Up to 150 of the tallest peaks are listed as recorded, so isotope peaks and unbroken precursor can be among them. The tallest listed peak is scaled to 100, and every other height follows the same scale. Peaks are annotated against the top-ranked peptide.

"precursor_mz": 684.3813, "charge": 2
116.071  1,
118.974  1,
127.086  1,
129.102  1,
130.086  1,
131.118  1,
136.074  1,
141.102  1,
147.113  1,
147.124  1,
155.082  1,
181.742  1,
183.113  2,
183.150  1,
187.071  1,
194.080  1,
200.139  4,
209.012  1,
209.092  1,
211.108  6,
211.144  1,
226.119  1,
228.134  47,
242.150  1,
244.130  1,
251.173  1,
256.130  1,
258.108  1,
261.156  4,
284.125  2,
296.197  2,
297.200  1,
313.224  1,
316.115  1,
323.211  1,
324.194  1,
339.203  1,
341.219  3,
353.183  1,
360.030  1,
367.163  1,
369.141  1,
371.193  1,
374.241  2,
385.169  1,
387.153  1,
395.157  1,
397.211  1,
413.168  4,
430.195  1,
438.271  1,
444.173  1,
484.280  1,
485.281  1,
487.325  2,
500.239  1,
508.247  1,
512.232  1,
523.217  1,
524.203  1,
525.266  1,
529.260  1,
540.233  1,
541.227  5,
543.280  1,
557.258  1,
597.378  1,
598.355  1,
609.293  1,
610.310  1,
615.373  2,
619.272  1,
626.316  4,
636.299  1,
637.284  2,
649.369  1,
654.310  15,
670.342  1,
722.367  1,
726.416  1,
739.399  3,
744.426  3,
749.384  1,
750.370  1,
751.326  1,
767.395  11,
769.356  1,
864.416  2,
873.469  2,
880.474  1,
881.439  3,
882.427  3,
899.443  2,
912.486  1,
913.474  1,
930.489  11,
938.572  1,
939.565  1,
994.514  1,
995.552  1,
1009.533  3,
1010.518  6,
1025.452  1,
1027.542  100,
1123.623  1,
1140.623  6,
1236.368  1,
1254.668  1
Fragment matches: y1 (147.113), y2 (261.156), y3 (374.241), y4 (487.325), y6 (744.426), y7 (873.469), y8 (930.489), y9 (1027.542), y10 (1140.623), y11 (1254.668), b2 (228.134), b3 (341.219), b4 (438.271), b8 (881.439), b9 (994.514), y1-H2O (129.102), y1-NH3 (130.086), y2-NH3 (244.130), y5-NH3 (598.355), y6-H2O (726.416), y8-H2O (912.486), y9-H2O (1009.533), y9-NH3 (1010.518), b2-NH3 (211.108), b3-H2O (323.211), b3-NH3 (324.194), b8-NH3 (864.416), a2 (200.139), a3 (313.224), internal PG-CO (127.086), internal PG (155.082), internal IP-CO (183.150), internal GE (187.071), internal IP (211.144), internal QL (242.150), internal EQ (258.108), internal PGE (284.125), internal GEE (316.115), internal EQL-H2O (353.183), internal EEQ-H2O (369.141), internal EQL (371.193), internal EEQ (387.153), internal IPGE (397.211), internal PGEE (413.168), internal GEEQ (444.173), internal EQLI (484.280), internal EEQL (500.239), internal PGEEQ (541.227), internal PGEEQL (654.310), internal EQLI 13C (485.281)
Proposed peptide: LNIPGEEQLINK (confidence 0.99)
Elemental formula: C60H102N16O20 | Monoisotopic mass: 1366.7456 Da | Precursor mass error: +1.8 ppm | Share of listed intensity explained: 83% | Cleavages seen: 10 of 11 | Measured neutral mass: 1366.748 Da | Order not shown by the fragments: E7-Q8

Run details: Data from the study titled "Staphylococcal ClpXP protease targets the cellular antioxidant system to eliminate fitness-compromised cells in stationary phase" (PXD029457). The sample is from Staphylococcus aureus. The protease used was trypsin. Run on Orbitrap Fusion Lumos.